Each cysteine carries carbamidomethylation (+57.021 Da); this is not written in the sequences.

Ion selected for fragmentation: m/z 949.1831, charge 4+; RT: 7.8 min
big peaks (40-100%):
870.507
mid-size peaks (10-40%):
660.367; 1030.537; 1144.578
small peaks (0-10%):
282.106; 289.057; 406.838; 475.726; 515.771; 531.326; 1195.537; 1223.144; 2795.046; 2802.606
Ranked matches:
  TTDM[Oxidation]NNMCMFDGYTHYLNLVLVNCPIELSGVR | 20%
  TTDMNNM[Oxidation]CMFDGYTHYLNLVLVNCPIELSGVR | 20%
  TTDMNNMCM[Oxidation]FDGYTHYLNLVLVNCPIELSGVR | 20%
Localization is not certain.
Measured neutral mass: 3792.703 Da
Fragment matches (top candidate): 515.771 [y9++] | 531.326 [y5] | 660.367 [y6] | 870.507 [y8] | 1030.537 [y9] | 1144.578 [y10]

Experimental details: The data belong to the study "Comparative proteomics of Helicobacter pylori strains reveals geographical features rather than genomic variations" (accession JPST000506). Sample details: organism: Helicobacter pylori. Cleaved with trypsin.